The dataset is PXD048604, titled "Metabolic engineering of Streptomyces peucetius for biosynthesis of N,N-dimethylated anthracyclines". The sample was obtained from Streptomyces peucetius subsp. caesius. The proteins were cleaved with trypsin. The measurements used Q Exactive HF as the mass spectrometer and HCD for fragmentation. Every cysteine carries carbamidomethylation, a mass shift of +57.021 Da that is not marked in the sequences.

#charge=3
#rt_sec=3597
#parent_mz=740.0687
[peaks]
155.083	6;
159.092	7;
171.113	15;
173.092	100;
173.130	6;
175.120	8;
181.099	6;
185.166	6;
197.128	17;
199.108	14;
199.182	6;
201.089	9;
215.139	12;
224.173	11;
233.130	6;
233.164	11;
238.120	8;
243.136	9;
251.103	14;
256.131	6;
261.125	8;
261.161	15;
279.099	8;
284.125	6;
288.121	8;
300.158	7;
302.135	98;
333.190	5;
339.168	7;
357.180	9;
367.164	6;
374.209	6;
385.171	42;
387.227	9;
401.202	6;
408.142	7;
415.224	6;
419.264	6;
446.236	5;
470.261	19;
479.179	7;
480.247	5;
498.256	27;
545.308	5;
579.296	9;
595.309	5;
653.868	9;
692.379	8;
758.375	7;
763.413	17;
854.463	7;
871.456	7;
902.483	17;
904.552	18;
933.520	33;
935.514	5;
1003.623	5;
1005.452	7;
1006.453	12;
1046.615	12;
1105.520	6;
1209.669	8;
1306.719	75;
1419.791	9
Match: TAEIPTGELPYIGIALCGSKK
Conf.: very high
Runners-up: none close
Precursor mass error: +5.7 ppm | Bond coverage: 12 of 20 | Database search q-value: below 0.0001 | Observed mass: 2217.184 Da | Residues the ladder does not order: T1-A2, P5-E8, G13-I14, G18-K21
Explained peaks: 155.08 = b2-H2O, 171.11 = internal IG, 173.09 = b2, 181.10 = internal PT-H2O, 199.11 = internal PT, 201.09 = internal AE, 215.14 = internal EI-CO, 233.13 = internal PY-CO, 238.12 = internal PTG-H2O, 243.14 = internal EI, 256.13 = internal PTG, 261.13 = internal PY, 284.13 = b3-H2O, 288.12 = internal TGE, 300.16 = internal GEL, 302.14 = b3, 374.21 = internal LPY, 385.17 = internal PTGE, 387.23 = a4, 401.20 = internal TGEL, 415.22 = b4, 419.26 = y4, 498.26 = internal PTGEL, 579.30 = y5, 595.31 = b6-H2O, 653.87 = y12^2, 692.38 = y6, 763.41 = y7, 902.48 = y17^2, 933.52 = y9, 1046.62 = y10, 1209.67 = y11, 1306.72 = y12, 1419.79 = y13